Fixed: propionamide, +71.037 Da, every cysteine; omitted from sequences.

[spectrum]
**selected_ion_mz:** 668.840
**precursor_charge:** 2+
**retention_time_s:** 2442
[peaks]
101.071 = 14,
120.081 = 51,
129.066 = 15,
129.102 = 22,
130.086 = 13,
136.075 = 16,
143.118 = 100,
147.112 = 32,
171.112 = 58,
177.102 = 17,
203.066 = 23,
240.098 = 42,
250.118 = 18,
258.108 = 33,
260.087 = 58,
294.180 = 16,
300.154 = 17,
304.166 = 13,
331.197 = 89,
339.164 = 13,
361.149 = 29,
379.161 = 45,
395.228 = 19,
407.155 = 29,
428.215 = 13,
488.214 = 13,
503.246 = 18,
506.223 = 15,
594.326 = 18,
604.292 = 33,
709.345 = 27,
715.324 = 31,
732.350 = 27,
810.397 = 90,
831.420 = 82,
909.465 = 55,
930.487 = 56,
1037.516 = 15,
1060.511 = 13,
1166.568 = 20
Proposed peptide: AVEQVTDQATFK - 0.99
Monoisotopic mass: 1335.6670 Da
Intensity explained: 50%
Bonds covered: 9 of 11
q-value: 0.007
Fragment ions:
* 143.118 = a2
* 810.397 = y7
* 171.112 = b2
* 909.465 = y8
* 120.081 = immonium F
* 240.098 = EQ-H2O internal
* 258.108 = EQ internal
* 147.112 = y1
* 709.345 = y6
* 129.102 = y1-H2O
* 1166.568 = y10
* 395.228 = y3
* 594.326 = y5
* 300.154 = b3
* 294.180 = y2
* 1037.516 = y9
* 101.071 = immonium Q
* 428.215 = b4
* 130.086 = y1-NH3

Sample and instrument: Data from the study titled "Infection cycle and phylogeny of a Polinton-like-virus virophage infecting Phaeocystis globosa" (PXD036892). Sample details: method: Q Exactive HF. The digest was prepared with trypsin. The method of fragmentation was HCD.